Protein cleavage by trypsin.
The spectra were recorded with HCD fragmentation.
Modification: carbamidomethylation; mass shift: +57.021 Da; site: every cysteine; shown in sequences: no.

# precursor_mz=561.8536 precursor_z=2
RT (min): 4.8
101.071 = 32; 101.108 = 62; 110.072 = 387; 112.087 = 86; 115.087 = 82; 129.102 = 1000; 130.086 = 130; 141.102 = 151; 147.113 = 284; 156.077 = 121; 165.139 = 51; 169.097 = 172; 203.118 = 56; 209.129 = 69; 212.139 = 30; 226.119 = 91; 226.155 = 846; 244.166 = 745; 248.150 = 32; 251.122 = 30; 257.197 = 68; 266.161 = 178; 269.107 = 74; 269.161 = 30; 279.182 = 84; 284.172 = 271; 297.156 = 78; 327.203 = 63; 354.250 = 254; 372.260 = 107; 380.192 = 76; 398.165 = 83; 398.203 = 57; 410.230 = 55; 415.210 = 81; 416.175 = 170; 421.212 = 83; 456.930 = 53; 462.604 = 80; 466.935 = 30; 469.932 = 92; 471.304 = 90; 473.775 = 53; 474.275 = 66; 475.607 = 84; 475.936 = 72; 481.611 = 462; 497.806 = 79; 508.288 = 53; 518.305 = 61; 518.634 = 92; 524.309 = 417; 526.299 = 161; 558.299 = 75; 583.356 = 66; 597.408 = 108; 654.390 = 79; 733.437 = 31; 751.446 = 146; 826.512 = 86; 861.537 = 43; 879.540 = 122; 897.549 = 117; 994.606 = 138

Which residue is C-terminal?
Lysine [K].

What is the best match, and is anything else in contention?
  KPAGATPKKPK - firm, 99%

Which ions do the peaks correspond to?
a1 101.108, y1-H2O 129.102, y1-NH3 130.086, y1 147.113, b2-NH3 209.129, internal PAG 226.119, b2 226.155, y2 244.166, b3-H2O 279.182, internal PAGA 297.156, internal TPK 327.203, y3-H2O 354.250, y3 372.260, internal PAGAT 398.203, y10^2 497.806, b6-H2O 508.288, b6 526.299, y5 597.408, b8-H2O 733.437, b8 751.446, y8 826.512, b9-H2O 861.537, b9 879.540, y9 897.549, y10 994.606

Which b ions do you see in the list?
b2, b6, b8 and b9.

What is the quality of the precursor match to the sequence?
+0.5 ppm, based on a calculated m/z of 561.8533.